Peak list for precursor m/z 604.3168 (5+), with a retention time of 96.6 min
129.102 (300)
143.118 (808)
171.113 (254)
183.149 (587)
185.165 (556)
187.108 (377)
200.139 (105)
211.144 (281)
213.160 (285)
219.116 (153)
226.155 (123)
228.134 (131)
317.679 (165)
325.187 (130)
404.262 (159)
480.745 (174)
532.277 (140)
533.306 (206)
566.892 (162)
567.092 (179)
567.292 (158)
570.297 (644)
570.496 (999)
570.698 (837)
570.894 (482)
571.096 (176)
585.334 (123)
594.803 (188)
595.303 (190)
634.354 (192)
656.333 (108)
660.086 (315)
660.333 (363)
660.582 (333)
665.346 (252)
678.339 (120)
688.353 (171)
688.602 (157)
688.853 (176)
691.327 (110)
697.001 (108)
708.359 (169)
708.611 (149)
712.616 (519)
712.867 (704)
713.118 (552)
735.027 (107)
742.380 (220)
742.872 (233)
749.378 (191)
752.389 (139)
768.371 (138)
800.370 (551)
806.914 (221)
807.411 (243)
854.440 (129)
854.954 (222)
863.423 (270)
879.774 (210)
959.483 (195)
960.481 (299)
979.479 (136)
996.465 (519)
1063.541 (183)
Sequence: AVPLNASKQDGPMPKPHSVSLNDTETRK (prob. 90%)
Modifications: none
Chemical formula: C128H213N39O43S
Monoisotopic mass: 3016.5400 Da
Precursor mass error: +2.5 ppm
Matched intensity: 41%
From protein: Vesicle-associated membrane protein-associated protein A (VAPA, Q9P0L0)
Species: Homo sapiens
Measured neutral mass: 3016.548 Da
Order not shown by the fragments: A1-V2, P3-L4, N5-D10, G11-M13, P14-K15, P16-V19, S20-L21, T26-K28
Marked peaks: {"y1-H2O": 129.102, "a2": 143.118, "b2": 171.113, "y5(2+)": 317.679, "PLN internal": 325.187, "y3": 404.262, "y9(2+)": 532.277, "y4": 533.306, "y26(5+)": 570.297, "y26(5+) M+1": 570.496, "y26(5+) M+2": 570.698, "y26(5+) M+3": 570.894, "y5": 634.354, "y18(3+)": 665.346, "y13(2+)": 742.380, "y6": 749.378, "y15(2+)": 854.954, "y7": 863.423, "y24(3+)": 879.774, "y8-NH3": 959.483, "y17-NH3(2+)": 960.481, "y9": 1063.541}

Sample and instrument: The specimen is from Homo sapiens. Sample details: strain: HCC1937; material: cells; extract: HLA class I bound peptides (immunoprecipitation); method: Q Exactive. Precursors were fragmented using HCD.